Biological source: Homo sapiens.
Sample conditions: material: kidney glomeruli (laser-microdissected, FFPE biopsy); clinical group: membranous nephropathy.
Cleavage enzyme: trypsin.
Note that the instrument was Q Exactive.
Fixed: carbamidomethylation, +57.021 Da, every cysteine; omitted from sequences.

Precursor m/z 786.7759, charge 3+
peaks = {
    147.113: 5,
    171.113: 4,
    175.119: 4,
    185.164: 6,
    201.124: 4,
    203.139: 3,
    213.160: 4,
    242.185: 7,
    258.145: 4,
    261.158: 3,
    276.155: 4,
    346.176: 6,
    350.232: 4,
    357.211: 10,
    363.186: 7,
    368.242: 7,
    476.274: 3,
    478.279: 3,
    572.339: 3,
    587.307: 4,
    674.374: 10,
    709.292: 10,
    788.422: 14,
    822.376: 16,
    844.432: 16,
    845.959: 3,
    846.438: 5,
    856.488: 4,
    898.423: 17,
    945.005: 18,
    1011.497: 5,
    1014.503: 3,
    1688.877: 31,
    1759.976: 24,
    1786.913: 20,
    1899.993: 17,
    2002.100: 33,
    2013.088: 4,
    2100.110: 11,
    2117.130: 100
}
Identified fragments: 147.113 [y1 +K] | 276.155 [y2 +E] | 363.186 [y3 +S] | 476.274 [y4 +L] | 788.422 [y15^2+] | 1759.976 [y17 +AL] | 945.005 [y18^2+ +E] | 2002.100 [y19 +L] | 2117.130 [y20 +D] | 242.185 [b2 +LK] | 357.211 [b3 +D] | 258.145 [y2-18] | 2100.110 [y20-17] | 201.124 [int(LS)]
Possible peptides:
1. LKDLEALLNSK(me)EAALSTALSEK (prob. 0.25)
2. LKDLEALLNSKE(me)AALSTALSEK (prob. 0.05)